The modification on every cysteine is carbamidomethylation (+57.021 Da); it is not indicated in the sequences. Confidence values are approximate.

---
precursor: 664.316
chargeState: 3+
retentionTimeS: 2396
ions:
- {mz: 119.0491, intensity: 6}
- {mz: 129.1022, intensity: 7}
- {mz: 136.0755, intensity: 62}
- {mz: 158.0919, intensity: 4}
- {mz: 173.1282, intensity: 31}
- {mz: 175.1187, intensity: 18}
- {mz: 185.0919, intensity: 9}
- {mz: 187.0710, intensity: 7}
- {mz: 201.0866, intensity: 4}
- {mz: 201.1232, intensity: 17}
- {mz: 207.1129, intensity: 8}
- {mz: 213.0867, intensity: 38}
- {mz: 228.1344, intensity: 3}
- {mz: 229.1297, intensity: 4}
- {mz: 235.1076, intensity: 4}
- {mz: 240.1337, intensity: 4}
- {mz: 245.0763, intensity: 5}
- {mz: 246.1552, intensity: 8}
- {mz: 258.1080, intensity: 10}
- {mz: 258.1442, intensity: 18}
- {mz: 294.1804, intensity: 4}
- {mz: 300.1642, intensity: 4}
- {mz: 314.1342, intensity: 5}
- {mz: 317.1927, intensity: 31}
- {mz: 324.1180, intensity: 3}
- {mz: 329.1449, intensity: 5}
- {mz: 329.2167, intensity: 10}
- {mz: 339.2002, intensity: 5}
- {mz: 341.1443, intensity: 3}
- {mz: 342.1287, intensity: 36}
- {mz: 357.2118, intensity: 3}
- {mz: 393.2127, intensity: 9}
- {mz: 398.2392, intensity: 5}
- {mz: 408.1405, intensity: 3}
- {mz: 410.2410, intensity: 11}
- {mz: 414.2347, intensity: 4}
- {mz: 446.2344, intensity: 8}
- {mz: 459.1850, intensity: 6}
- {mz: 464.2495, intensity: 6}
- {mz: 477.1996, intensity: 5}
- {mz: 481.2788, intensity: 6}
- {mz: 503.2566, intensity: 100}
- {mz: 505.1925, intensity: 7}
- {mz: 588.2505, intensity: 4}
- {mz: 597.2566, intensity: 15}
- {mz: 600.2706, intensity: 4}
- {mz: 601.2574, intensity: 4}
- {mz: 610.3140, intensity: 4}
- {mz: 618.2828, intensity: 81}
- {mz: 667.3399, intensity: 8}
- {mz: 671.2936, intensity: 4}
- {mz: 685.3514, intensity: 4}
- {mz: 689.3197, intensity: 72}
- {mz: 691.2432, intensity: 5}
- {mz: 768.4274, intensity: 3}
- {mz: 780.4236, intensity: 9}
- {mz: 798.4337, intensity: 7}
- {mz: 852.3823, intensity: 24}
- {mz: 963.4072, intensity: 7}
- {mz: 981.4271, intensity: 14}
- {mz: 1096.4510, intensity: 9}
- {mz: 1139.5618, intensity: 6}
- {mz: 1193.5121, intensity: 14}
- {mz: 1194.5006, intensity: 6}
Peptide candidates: {"SLGVAAEGLPDQ[Deamidated]YADGEAAR": "firm"}
PTMs: deamidation on Q12
Elemental formula: C84H131N23O33
Cleavages seen: 15 of 19
Order taken from the database: S1-L2, A5-G8
Explained peaks: 175.1187 y1, 246.1552 y2, 317.1927 y3, 446.2344 y4, 503.2566 y5, 618.2828 y6, 689.3197 y7, 852.3823 y8, 981.4271 y9, 1096.4510 y10, 1193.5121 y11, 597.2566 y11++, 201.1232 b2, 258.1442 b3, 357.2118 b4, 685.3514 b8, 798.4337 b9, 1139.5618 b12, 158.0919 y1-NH3, 229.1297 y2-NH3, 300.1642 y3-NH3, 600.2706 y6-H2O, 601.2574 y6-NH3, 963.4072 y9-H2O, 588.2505 y11-H2O++, 240.1337 b3-H2O, 339.2002 b4-H2O, 410.2410 b5-H2O, 481.2788 b6-H2O, 610.3140 b7-H2O, 667.3399 b8-H2O, 780.4236 b9-H2O, 173.1282 a2, 329.2167 a4, 185.0919 int. PD-CO, 187.0710 int. EG, 201.0866 int. AE, 207.1129 int. YA-CO, 213.0867 int. PD, 228.1344 int. GVA, 235.1076 int. YA, 245.0763 int. DQ[Deamidated], 258.1080 int. AEG, 329.1449 int. AAEG, 342.1287 int. PDQ[Deamidated], 408.1405 int. DQ[Deamidated]Y, 505.1925 int. PDQ[Deamidated]Y, 136.0755 immonium Y

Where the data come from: The analysed material came from Homo sapiens. Proteolytic enzyme: trypsin. Ion dissociation was performed by HCD.